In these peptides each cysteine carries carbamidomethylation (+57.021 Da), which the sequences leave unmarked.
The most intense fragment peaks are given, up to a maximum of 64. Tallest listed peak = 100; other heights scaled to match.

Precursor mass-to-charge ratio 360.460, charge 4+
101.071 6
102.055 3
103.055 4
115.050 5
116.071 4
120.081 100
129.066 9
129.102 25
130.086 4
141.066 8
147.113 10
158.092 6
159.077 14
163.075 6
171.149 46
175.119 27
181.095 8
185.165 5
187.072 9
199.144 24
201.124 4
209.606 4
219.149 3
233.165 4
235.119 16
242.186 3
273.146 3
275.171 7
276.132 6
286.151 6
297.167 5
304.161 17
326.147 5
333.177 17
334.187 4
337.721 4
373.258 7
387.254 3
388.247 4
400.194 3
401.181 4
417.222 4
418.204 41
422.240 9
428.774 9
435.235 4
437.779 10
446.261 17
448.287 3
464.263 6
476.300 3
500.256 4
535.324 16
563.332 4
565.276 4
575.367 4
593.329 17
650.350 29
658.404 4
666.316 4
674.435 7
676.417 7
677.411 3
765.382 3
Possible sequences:
- VVLKPHVTFGGER [0.99]
Elemental formula: C66H107N19O17; Intensity explained: 61%; Bonds covered: 9 of 12; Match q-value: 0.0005; Protein: OsmC-like family protein (C7S16_7036, A0AAW9CTC4)
Fragment annotation:
101.071 6 n/a
102.055 3 E immonium
103.055 4 n/a
115.050 5 int. GG
116.071 4 n/a
120.081 100 F immonium
129.066 9 n/a
129.102 25 n/a
130.086 4 n/a
141.066 8 n/a
147.113 10 n/a
158.092 6 y1-NH3
159.077 14 int. GE-CO
163.075 6 n/a
171.149 46 a2
175.119 27 y1
181.095 8 y3²⁺
185.165 5 n/a
187.072 9 int. GE
199.144 24 b2
201.124 4 int. VT
209.606 4 y4²⁺
219.149 3 n/a
233.165 4 n/a
235.119 16 int. PH
242.186 3 int. LK
273.146 3 n/a
275.171 7 n/a
276.132 6 n/a
286.151 6 y2-H2O
297.167 5 n/a
304.161 17 y2
326.147 5 n/a
333.177 17 n/a
334.187 4 int. PHV
337.721 4 b6²⁺
373.258 7 n/a
387.254 3 b7²⁺
388.247 4 n/a
400.194 3 y4-H2O
401.181 4 y4-NH3
417.222 4 n/a
418.204 41 y4
422.240 9 b12³⁺
428.774 9 b8-H2O²⁺
435.235 4 int. PHVT
437.779 10 b8²⁺
446.261 17 n/a
448.287 3 n/a
464.263 6 n/a
476.300 3 int. LKPH
500.256 4 y9²⁺
535.324 16 n/a
563.332 4 n/a
565.276 4 y5
575.367 4 n/a
593.329 17 n/a
650.350 29 n/a
658.404 4 n/a
666.316 4 y6
674.435 7 b6
676.417 7 n/a
677.411 3 n/a
765.382 3 y7

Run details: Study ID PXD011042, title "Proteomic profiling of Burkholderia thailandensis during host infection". The study's record names Homo sapiens and Burkholderia thailandensis. Conditions of this sample: extract: total lysate (input); fraction: gel band 9. Proteolytic enzyme: trypsin. Instrument | Q Exactive.